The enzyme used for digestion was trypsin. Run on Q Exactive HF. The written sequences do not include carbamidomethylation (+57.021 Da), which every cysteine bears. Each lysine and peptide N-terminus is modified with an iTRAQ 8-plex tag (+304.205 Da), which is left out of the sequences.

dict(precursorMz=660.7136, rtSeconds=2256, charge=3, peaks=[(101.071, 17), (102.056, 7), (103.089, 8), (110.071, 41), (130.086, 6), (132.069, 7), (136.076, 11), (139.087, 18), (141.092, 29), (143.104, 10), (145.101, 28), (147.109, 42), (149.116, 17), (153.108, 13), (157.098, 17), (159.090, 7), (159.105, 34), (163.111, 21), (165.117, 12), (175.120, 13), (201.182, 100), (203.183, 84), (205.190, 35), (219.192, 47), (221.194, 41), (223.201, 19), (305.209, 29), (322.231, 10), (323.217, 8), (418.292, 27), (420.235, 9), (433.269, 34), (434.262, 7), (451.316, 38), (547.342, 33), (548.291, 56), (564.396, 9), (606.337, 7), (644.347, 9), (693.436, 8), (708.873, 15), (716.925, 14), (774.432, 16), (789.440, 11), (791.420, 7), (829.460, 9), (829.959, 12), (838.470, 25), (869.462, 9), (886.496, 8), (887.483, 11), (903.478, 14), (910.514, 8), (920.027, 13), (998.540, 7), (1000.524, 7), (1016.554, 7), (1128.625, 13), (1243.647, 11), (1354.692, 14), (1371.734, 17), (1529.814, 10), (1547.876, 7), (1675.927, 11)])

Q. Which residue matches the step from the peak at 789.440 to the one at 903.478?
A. Peak-to-peak difference 114.038; matches asparagine (N), residue mass 114.043.

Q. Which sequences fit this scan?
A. QDLQNLRDEIK (prob. 99%)

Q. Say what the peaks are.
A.
  101.071 immonium Q
  102.056 immonium E
  305.209 whole tag
  433.269 b1+
  451.316 y1+
  548.291 b2+
  564.396 y2+
  644.347 b8++
  693.436 y3+
  708.873 b9++
  716.925 y9++
  774.432 y10++
  789.440 b4+
  903.478 b5+
  998.540 b6-H2O+
  1016.554 b6+
  1529.814 b10+
  1547.876 y10+

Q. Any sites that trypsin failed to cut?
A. 1 left uncut: after R7.

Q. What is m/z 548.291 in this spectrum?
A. m/z: 548.291 | Ion: b2+ | Description: the first 2 residues (QD), charge 1+